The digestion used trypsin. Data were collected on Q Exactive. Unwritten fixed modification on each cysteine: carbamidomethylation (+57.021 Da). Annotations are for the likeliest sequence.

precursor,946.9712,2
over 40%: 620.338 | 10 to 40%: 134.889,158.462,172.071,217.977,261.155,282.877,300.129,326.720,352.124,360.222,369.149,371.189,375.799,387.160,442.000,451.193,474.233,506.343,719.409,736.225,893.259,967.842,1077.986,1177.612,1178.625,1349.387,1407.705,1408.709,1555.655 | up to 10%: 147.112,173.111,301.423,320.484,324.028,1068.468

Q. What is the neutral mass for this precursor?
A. Applying (m/z − 1.00728) × 2 yields 1891.928 Da.

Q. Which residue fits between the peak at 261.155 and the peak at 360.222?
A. Difference 99.067, in line with valine (V) (residue mass 99.068).

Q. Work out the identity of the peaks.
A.
- 147.112: y1
- 261.155: y2
- 360.222: y3
- 620.338: y5
- 719.409: y6
- 1177.612: y11
- 1407.705: y13
- 172.071: b2
- 300.129: b3
- 387.160: b4
- 369.149: b4-H2O
- 474.233: internal NVPY
- 1178.625: y11+i

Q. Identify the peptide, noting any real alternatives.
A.
1. NGQSVTEGTSVNVPYVNK (99%)

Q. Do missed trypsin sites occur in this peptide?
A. No missed cleavages.

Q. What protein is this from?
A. MHC class II alpha antigen (Spau-DAA, Q4U1C2), residues 148 to 165.

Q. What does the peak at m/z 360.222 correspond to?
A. m/z: 360.222 | Ion: y3 | Description: the last 3 residues (VNK), charge 1+